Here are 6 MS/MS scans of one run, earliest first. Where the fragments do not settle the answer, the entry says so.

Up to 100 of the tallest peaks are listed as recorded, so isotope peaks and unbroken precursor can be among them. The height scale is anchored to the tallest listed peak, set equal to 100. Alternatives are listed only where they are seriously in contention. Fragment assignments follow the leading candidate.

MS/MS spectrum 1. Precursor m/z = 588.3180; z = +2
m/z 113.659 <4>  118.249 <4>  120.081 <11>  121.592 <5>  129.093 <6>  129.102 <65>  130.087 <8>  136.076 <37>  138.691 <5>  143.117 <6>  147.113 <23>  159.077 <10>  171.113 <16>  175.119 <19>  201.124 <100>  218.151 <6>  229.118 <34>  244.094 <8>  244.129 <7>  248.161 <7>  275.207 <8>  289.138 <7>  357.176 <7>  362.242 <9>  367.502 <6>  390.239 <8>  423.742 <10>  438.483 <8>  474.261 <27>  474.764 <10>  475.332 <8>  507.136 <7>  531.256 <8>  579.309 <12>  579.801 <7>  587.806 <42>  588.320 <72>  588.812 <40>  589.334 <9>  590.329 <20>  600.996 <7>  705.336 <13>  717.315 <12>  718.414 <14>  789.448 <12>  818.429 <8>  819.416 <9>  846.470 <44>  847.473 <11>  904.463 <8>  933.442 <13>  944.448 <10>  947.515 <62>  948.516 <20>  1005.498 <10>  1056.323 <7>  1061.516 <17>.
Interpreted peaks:
ion	m/z
y1+ +K	147.113
y2+ +K	275.207
y3+ +S	362.242
y4+ +L	475.332
y6+ +QN[Deamidated]	718.414
y7+ +A	789.448
y8+ +G	846.470
y8++	423.742
y9+ +T	947.515
y9++	474.261
b2+ +DL	229.118
y1-H2O+	129.102
y1-NH3+	130.087
a2+	201.124
parent-H2O++	579.309
parent-NH3++	579.801
parent++	588.320
internal TG	159.077
internal QN[Deamidated]	244.094
internal QN[Deamidated]L	357.176
y9++ 13C	474.764
y8+ 13C	847.473
y9+ 13C	948.516
Suggested sequence: DLTGAQN[Deamidated]LSKK - fair, 80%; or DLTGAQ[Deamidated]NLSKK - speculative, 20%
The peaks do not settle the modification site.

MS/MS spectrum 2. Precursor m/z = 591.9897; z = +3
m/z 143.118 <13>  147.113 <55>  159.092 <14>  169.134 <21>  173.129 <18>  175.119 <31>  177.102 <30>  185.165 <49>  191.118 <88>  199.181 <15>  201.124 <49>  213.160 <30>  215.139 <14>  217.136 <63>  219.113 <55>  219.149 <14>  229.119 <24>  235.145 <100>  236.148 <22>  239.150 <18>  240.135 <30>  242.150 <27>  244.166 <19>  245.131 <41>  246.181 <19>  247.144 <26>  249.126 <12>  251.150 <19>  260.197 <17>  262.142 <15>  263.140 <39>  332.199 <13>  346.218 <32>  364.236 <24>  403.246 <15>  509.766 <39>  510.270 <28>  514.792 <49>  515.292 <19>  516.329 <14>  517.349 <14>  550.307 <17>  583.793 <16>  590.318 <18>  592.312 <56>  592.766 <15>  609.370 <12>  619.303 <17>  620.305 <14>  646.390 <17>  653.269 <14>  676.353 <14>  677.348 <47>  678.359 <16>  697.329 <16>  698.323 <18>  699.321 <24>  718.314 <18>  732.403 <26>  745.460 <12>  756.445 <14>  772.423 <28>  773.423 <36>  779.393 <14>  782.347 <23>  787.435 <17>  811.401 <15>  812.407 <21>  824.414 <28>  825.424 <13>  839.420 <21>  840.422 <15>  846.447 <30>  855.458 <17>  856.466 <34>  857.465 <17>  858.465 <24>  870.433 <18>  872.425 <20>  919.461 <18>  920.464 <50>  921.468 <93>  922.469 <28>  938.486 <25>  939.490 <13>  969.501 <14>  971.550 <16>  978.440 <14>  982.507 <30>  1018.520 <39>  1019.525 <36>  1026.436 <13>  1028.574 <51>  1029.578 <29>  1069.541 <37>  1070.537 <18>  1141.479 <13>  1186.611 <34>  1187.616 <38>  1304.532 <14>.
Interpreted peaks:
ion	m/z
y1+ +K	147.113
y2+ +N[Deamidated]	262.142
y6+	590.318
y7+ +S	677.348
y8+ +F	824.414
y9+ +P	921.468
y10+ +P	1018.520
y10++	509.766
y12+ +PA	1186.611
b2+ +AF	219.113
b3+ +I	332.199
b7+	756.445
a2+	191.118
internal PAPPF	510.270
y8+ 13C	825.424
y9+ 13C	922.469
y10+ 13C	1019.525
y12+ 13C	1187.616
Suggested sequence: AFIQKPAPPFSGTAVN[Deamidated]K - firm, 99%
Order not shown by the fragments: A1-F2, Q4-K5, P6-A7, G12-V15

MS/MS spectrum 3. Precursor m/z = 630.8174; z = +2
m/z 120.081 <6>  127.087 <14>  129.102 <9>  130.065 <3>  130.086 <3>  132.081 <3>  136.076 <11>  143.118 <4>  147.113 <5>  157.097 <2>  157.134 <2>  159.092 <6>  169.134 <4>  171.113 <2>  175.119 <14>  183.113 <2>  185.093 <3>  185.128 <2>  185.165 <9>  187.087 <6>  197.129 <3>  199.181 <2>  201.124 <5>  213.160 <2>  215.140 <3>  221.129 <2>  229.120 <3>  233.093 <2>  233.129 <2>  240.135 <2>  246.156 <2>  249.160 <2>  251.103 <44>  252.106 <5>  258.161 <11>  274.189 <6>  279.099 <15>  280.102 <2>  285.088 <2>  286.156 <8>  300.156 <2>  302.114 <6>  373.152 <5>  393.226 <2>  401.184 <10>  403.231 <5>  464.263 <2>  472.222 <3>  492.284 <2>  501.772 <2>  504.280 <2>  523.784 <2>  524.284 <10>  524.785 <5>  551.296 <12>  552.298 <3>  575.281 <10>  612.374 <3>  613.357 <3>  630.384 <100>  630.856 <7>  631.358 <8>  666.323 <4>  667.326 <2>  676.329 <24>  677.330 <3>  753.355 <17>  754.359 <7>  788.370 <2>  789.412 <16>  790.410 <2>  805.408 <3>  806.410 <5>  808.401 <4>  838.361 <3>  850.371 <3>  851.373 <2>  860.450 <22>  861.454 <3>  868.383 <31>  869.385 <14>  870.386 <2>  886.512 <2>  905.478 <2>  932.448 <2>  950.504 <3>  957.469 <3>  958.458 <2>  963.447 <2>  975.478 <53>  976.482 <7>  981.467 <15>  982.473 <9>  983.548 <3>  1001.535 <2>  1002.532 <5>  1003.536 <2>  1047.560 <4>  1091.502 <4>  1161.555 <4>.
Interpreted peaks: none made
Suggested sequence: no reliable match

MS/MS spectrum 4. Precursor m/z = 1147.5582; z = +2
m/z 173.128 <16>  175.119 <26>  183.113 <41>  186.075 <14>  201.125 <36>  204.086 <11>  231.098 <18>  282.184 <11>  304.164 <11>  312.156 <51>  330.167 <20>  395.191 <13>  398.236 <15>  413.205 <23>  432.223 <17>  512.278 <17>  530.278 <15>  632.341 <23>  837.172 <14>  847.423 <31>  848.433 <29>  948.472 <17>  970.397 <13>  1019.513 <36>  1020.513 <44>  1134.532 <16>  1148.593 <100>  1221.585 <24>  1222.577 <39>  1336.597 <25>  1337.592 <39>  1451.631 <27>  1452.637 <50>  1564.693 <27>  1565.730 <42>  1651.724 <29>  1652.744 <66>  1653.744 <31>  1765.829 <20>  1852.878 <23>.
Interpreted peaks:
ion	m/z
y1+ +R	175.119
y2+ +E	304.164
y3+ +Q	432.223
y5+ +SL	632.341
y7+ +SQ	847.423
y8+ +T	948.472
y9+ +A	1019.513
y10+ +N[Deamidated]	1134.532
y11+ +S	1221.585
y12+ +D	1336.597
y13+ +N[Deamidated]	1451.631
y14+ +L	1564.693
y15+ +S	1651.724
b2+ +VT	201.125
b3+ +E	330.167
b5+ +LS	530.278
b2-H2O+	183.113
b3-H2O+	312.156
b5-H2O+	512.278
a2+	173.128
internal TE	231.098
y7+ 13C	848.433
y9+ 13C	1020.513
y12+ 13C	1337.592
Suggested sequence: VTELSLSLN[Deamidated]DSN[Deamidated]ATSQSLQER - firm, 98%
Order not shown by the fragments: V1-T2, L4-S5, S15-Q16, S17-L18

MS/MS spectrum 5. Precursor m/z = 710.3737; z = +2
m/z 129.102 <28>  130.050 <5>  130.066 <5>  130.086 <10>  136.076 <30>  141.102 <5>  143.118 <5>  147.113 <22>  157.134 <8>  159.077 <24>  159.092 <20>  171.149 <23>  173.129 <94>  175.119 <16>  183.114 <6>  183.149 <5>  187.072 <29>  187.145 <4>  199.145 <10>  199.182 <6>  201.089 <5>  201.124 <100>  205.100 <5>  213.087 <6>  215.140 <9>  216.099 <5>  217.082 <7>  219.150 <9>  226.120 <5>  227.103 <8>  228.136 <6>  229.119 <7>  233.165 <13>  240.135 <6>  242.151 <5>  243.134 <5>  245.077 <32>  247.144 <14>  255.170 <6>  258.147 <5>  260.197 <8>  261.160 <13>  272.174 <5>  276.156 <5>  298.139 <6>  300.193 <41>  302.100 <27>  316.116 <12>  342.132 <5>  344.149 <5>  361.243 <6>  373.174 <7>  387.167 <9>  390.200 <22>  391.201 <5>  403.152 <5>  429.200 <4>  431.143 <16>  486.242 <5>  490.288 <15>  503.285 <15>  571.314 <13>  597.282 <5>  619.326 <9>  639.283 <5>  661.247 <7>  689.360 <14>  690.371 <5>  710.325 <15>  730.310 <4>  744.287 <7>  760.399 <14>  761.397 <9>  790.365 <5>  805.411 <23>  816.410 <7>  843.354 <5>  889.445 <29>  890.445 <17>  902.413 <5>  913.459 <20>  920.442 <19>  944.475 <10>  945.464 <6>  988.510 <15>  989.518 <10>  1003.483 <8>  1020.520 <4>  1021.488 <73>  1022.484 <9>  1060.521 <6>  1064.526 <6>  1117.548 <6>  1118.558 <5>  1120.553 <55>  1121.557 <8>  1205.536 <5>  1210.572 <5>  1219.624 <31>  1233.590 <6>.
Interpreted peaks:
ion	m/z
y1+ +K	147.113
y2+ +I	260.197
y3+ +T	361.243
y4+ +E	490.288
y5+ +E	619.326
y6+ +W	805.411
y7+ +N[Deamidated]	920.442
y8+ +T	1021.488
y9+ +V	1120.553
y10+ +V	1219.624
b2+ +SI	201.124
b3+ +V	300.193
y1-H2O+	129.102
y1-NH3+	130.086
y8-H2O+	1003.483
b2-H2O+	183.114
a2+	173.129
internal VV-CO	171.149
internal TI-CO	187.145
internal VV	199.145
internal TI	215.140
internal TN[Deamidated]	217.082
imm W	159.092
y8+ 13C	1022.484
y9+ 13C	1121.557
Suggested sequence: SIVVTN[Deamidated]WEETIK - firm, 99%
Order not shown by the fragments: S1-I2

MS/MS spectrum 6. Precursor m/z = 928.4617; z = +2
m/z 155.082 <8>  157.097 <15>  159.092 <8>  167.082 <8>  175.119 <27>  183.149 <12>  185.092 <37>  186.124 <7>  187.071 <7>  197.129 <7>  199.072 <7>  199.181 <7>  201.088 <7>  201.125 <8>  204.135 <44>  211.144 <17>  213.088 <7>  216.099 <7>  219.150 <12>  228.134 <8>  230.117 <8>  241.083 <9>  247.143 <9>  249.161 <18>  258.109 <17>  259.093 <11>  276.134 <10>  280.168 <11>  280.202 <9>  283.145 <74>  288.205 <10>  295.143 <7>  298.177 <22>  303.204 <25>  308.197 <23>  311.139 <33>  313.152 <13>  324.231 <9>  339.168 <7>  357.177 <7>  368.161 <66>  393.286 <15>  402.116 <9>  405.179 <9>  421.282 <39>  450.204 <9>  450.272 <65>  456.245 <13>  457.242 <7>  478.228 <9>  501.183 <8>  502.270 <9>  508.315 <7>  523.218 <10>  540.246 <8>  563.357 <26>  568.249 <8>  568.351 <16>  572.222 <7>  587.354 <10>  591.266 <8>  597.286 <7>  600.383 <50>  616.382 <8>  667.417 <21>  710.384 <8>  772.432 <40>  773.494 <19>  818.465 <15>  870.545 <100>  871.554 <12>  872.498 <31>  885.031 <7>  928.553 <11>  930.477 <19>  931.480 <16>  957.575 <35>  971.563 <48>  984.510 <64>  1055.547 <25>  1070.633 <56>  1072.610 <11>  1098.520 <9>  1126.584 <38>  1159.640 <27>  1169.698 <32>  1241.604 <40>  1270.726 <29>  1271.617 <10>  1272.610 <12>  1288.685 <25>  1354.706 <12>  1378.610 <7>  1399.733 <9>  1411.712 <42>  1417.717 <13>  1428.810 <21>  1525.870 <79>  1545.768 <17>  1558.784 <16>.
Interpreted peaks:
ion	m/z
y1+ +R	175.119
y5+	616.382
y8+ +LDL	957.575
y9+ +D	1072.610
y10+ +S	1159.640
y11+ +Q[Deamidated]	1288.685
y14+ +AAD	1545.768
b2+ +FY	311.139
b5+ +AAD	568.249
a2+	283.145
a5+	540.246
Suggested sequence: FYAADQ[Deamidated]SDLDLAKLQ[Deamidated]R - tentative, 60%

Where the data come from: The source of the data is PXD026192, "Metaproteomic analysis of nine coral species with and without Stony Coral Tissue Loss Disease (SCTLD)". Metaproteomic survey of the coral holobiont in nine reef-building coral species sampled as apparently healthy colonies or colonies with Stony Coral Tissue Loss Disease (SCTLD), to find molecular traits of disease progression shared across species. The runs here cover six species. Coral skeleton with tissue was lysed in 5% SDS by brushing and tip sonication, then reduced (DTT), alkylated (CAA) and trypsin-digested on micro S-traps; label-free bottom-up LC-MS/MS on an Orbitrap Fusion Lumos. The sample: organism: Pseudodiploria clivosa; material: coral nubbin (tissue with skeleton). Cleaved with trypsin. Run on Orbitrap Fusion Lumos.